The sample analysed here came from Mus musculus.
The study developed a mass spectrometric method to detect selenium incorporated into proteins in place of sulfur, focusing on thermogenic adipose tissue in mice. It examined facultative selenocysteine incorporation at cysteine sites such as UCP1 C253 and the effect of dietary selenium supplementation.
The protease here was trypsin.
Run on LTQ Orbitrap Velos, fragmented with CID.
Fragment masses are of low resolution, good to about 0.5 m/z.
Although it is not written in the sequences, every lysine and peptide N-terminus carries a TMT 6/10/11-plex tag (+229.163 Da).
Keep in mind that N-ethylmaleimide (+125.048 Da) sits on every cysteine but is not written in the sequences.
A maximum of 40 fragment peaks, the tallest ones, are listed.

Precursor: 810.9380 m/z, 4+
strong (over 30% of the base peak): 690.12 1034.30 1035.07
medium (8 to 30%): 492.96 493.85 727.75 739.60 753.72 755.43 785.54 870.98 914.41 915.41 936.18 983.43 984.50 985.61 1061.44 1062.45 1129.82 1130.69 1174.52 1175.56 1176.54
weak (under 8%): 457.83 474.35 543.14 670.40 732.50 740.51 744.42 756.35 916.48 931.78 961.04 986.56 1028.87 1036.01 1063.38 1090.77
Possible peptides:
#1 MLPVDEFLPVMFDKHPMSEYK: 0.99
Mods: only the fixed ones
Calculated mass: 3239.7042 Da
Mass error: +5.8 ppm
Explained intensity: 60%
Cleavages seen: 9 of 20
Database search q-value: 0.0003
Taxon: Mus musculus
Measured neutral mass: 3239.723 Da
Residues the ladder does not order: M1-L2, P3-V4, D5-E6, P9-V10, M11-D13, K14-H15, P16-M17, S18-K21
Annotated peaks: b2+ 474.35 | b4+ 670.40 | y13+++ 690.12 | y8++ 739.60 | b15+++ 753.72 | y4+ 755.43 | b6+ 914.41 | b6+ 13C 915.41 | y11++ 936.18 | y6+ 983.43 | y6+ 13C 984.50 | y13++ 1034.30 | b7+ 1061.44 | y14++ 1090.77 | b15++ 1129.82 | b8+ 1174.52 | b8+ 13C 1175.56